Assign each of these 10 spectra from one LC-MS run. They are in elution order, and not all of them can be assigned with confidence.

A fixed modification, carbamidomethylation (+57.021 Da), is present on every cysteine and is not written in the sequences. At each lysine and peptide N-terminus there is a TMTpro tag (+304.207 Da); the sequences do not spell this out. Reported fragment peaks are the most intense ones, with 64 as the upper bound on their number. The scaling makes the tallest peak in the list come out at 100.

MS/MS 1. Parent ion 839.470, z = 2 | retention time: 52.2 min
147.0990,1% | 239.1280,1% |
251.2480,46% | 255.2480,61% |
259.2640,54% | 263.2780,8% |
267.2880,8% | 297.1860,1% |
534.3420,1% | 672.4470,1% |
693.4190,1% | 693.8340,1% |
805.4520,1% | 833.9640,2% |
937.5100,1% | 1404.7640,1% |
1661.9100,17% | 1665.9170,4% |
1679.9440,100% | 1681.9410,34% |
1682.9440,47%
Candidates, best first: unknown

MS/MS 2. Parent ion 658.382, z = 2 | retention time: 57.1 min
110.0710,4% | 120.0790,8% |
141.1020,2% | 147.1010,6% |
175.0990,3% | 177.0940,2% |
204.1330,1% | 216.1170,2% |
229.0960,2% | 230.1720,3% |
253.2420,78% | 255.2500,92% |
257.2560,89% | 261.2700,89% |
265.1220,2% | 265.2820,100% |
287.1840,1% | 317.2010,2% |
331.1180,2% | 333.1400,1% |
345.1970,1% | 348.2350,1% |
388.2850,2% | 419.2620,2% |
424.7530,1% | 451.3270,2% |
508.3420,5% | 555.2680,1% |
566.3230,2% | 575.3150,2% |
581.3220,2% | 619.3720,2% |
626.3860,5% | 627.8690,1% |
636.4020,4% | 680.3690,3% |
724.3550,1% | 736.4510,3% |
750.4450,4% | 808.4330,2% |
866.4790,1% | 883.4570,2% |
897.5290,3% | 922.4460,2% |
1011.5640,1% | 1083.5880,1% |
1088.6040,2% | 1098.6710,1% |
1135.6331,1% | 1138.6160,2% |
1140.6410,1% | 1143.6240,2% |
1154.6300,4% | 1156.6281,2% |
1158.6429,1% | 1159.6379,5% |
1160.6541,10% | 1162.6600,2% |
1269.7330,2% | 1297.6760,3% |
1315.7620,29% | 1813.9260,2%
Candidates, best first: not identified

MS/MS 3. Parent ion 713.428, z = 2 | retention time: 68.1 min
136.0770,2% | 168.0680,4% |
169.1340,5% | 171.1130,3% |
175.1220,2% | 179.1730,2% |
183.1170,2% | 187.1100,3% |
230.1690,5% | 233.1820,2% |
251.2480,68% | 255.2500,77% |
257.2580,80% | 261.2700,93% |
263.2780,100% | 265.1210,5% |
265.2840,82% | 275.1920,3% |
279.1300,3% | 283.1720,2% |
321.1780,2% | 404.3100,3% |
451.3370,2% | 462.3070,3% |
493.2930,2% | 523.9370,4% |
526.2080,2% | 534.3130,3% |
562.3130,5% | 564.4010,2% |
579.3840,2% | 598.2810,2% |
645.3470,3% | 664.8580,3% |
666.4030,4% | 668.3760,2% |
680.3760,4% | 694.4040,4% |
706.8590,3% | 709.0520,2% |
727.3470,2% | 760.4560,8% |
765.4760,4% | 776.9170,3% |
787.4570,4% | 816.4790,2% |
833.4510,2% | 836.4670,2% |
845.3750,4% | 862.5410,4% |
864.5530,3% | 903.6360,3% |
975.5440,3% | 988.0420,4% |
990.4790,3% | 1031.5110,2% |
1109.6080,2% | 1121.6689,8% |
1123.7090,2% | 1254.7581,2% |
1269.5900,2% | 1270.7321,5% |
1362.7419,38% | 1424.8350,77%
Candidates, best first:
1. TSAPVSQK (0.35)
2. GAEVVTGGK (0.25)
3. another sequence or form (0.40)
The evidence is split between these peptides.
Assignments, taking the likeliest candidate: [(493.2930, "b2"), (579.3840, "y2"), (666.4030, "y3"), (760.4560, "b5"), (765.4760, "y4"), (862.5410, "y5"), (975.5440, "b7")]

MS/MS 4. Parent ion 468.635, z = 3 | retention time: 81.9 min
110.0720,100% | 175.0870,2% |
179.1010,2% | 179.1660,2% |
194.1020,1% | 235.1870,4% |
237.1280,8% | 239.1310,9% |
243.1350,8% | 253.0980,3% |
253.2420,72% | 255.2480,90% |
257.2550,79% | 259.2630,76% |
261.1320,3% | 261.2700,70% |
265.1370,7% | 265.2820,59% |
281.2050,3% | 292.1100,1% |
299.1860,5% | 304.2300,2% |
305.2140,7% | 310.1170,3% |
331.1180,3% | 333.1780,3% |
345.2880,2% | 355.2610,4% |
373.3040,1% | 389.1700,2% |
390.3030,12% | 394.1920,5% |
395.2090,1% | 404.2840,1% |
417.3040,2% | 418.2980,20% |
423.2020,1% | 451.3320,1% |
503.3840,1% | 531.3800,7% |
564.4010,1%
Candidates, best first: no confident match

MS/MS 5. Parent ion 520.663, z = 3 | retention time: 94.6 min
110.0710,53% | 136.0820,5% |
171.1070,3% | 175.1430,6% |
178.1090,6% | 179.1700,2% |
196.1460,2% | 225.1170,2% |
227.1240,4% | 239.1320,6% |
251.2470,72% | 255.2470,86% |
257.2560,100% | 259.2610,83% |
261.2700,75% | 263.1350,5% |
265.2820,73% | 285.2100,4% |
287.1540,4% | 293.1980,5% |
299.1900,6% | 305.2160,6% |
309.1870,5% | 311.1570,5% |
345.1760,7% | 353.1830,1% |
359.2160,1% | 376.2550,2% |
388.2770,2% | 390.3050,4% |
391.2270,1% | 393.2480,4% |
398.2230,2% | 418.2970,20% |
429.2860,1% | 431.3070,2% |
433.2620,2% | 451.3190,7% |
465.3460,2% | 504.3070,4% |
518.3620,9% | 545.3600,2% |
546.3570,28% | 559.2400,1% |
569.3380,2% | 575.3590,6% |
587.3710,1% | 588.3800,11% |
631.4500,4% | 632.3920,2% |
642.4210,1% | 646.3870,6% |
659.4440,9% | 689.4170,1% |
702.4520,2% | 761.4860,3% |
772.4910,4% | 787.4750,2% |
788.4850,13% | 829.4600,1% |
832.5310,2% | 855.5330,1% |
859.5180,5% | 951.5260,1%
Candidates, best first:
1. LQLEAIHK (0.90)
Modified residues: only the fixed ones
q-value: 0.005
Assignments: [(110.0710, "Imm-H"), (305.2160, "cleaved tag"), (390.3050, "a1"), (418.2970, "b1"), (451.3190, "y1"), (518.3620, "a2"), (546.3570, "b2"), (588.3800, "y2"), (631.4500, "a3"), (642.4210, "b3-17"), (659.4440, "b3"), (772.4910, "y4"), (788.4850, "b4"), (859.5180, "b5")]

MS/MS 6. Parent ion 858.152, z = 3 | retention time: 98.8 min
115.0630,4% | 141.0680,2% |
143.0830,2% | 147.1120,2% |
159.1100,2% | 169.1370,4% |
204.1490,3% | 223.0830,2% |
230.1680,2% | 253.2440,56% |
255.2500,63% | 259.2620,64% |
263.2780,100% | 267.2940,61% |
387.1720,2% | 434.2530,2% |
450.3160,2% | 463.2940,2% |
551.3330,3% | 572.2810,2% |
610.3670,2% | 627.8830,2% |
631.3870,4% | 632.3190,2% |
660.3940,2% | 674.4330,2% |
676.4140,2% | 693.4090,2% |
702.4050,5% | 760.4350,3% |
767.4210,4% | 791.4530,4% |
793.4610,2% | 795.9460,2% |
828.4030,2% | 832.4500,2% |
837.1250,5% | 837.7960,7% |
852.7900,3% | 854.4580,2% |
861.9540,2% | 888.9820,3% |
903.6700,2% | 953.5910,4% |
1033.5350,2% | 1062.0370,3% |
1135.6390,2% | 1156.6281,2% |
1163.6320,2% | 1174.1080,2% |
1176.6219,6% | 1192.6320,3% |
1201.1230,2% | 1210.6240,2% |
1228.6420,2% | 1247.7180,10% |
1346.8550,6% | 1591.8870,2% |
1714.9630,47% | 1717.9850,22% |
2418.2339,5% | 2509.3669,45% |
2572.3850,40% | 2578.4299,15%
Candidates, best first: no peptide assigned

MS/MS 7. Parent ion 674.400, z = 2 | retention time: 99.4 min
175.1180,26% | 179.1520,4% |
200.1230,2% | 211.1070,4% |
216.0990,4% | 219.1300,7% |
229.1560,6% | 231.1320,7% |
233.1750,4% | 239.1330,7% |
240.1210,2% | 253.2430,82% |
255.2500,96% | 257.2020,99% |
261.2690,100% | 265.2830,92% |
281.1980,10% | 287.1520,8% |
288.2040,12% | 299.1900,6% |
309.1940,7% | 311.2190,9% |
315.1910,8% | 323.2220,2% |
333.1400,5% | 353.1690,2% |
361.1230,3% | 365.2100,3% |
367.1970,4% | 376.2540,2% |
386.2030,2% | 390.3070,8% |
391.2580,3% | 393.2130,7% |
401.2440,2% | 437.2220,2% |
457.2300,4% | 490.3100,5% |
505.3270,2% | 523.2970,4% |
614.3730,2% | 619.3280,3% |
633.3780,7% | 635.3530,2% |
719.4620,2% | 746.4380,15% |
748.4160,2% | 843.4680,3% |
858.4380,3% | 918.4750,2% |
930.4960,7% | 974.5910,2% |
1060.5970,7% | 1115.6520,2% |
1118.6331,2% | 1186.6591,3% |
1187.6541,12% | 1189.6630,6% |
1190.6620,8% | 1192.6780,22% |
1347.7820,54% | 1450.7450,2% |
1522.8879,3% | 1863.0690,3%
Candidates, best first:
1. ISQLQADLR (0.50)
2. another sequence or form (0.50)
Assignments: [(175.1180, "y1"), (288.2040, "y2"), (386.2030, "y3-17"), (390.3070, "a1"), (505.3270, "b2"), (633.3780, "b3"), (843.4680, "y7"), (930.4960, "y8"), (1060.5970, "b7"), (1347.7820, "precursor")]

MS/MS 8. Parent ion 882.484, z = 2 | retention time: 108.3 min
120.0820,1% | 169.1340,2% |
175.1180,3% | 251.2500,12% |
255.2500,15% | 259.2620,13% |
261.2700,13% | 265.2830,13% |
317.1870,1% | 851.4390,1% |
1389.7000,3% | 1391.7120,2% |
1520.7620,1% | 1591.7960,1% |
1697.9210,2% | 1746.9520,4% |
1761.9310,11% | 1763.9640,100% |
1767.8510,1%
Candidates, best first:
1. TSENGALPVVSVMR (0.60)
2. another sequence or form (0.40)
Assignments: [(175.1180, "y1"), (1763.9640, "precursor")]

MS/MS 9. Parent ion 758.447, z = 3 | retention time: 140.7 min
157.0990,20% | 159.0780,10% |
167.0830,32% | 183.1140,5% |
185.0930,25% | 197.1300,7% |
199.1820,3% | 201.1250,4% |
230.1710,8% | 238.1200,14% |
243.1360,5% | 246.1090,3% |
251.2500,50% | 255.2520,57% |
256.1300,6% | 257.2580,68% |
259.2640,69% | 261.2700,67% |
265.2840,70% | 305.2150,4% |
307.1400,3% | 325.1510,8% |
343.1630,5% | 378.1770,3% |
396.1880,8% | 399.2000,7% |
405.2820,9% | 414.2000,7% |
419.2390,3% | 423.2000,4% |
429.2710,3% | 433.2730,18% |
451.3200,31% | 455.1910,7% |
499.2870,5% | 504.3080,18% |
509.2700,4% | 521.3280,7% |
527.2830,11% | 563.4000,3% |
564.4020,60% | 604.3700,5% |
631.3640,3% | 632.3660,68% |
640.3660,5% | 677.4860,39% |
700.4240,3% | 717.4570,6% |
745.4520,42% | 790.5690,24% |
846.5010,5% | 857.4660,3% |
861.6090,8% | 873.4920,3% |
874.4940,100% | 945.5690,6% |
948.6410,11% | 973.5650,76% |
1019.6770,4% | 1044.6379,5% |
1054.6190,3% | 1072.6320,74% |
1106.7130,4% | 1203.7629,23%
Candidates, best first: no reliable match
Some peaks fit a peptide that may have been co-isolated: QAQIEVVPSASALIIK, charge 3, m/z 759.13; its peaks: y1 451.3200, b2 504.3080, y2 564.4020, b3 632.3660, y3 677.4860, b4 745.4520, y4 790.5690, y5 861.6090, b5 874.4940, y6 948.6410, b6 973.5650, y7 1019.6770, b7 1072.6320, y8 1106.7130, y9 1203.7629

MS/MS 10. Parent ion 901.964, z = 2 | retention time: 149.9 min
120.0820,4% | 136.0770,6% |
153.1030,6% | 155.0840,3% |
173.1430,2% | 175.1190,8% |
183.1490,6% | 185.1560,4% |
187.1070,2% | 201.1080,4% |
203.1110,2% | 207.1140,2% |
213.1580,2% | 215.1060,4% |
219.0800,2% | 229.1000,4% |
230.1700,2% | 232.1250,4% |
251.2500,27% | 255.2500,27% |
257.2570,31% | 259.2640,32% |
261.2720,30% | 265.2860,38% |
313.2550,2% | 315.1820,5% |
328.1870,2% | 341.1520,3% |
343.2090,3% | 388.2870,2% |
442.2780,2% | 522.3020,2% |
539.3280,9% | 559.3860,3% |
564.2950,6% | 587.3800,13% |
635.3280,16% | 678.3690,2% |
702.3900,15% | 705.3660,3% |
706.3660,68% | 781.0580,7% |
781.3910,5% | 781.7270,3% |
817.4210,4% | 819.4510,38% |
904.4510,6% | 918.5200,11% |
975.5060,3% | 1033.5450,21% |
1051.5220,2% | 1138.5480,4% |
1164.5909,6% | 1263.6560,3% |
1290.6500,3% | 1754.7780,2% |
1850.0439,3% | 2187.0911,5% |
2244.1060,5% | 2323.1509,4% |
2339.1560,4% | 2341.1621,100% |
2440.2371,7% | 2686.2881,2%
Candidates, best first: unidentified
Some peaks fit a peptide that may have been co-isolated: SGDAAIVDMVPGKPMCVESFSDYPPLGR, charge 4, m/z 901.71; its peaks: y1 175.1190, y4 442.2780, y5 539.3280, b3 564.2950, b4 635.3280, y6 702.3900, b5 706.3660, y7 817.4210, b6 819.4510, y8 904.4510, b7 918.5200, b8 1033.5450, y9 1051.5220, y10 1138.5480, b9 1164.5909, b10 1263.6560, y15 1754.7780, b13 1850.0439, y16 2187.0911, y17 2244.1060, y18 2341.1621, y19 2440.2371, y21 2686.2881

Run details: The sample derives from Cricetulus griseus. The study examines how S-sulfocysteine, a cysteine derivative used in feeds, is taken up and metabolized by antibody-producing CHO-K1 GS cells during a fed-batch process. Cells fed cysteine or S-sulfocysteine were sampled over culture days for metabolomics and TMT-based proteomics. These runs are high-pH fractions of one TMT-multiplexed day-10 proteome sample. Experimental condition: run type: fraction series; strain: CHO-K1 GS; material: cells; extract: tryptic peptides, high pH reversed-phase fraction; fraction: fraction 3. The digesting enzyme was trypsin. The data come from timsTOF Pro.